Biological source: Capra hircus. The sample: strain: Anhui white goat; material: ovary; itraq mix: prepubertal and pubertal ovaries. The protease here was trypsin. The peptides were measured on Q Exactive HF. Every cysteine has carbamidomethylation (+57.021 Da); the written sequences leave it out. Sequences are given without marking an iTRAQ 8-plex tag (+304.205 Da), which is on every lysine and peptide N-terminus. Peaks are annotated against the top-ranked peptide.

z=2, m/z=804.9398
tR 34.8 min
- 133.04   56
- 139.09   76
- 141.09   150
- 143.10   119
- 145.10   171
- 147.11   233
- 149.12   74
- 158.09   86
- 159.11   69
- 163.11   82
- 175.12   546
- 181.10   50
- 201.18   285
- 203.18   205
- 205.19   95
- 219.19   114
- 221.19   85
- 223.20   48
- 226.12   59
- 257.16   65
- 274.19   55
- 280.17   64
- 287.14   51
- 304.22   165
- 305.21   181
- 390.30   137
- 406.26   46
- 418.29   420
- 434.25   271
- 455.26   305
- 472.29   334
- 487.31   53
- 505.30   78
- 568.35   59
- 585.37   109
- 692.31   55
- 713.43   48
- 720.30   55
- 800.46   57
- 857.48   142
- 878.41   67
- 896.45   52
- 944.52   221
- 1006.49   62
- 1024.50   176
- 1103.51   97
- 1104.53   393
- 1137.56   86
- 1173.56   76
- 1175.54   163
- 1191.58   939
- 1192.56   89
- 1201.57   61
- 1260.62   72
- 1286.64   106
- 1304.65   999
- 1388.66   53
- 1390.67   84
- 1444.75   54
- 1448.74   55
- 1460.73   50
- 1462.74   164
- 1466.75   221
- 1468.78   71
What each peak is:
| m/z | ion |
|---|---|
| 175.12 | y1 +R |
| 274.19 | y2 +V |
| 472.29 | y4 +PT |
| 585.37 | y5 +L |
| 713.43 | y6 +Q |
| 800.46 | y7 +S |
| 857.48 | y8 +G |
| 944.52 | y9 +S |
| 1191.58 | y11 +SC |
| 418.29 | b1 +I |
| 896.45 | b6 |
| 1024.50 | b7 +Q |
| 158.09 | y1-17 |
| 257.16 | y2-17 |
| 455.26 | y4-17 |
| 568.35 | y5-17 |
| 1173.56 | y11-18 |
| 487.31 | b2-18 |
| 1006.49 | b7-18 |
| 390.30 | a1 |
| 133.04 | C(cam) immonium |
Hits:
- ISCSGSQLPTVR | high, 99%
PTMs: only the fixed ones
Precursor mass error: +2.6 ppm
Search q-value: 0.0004
Precursor neutral mass: 1607.865 Da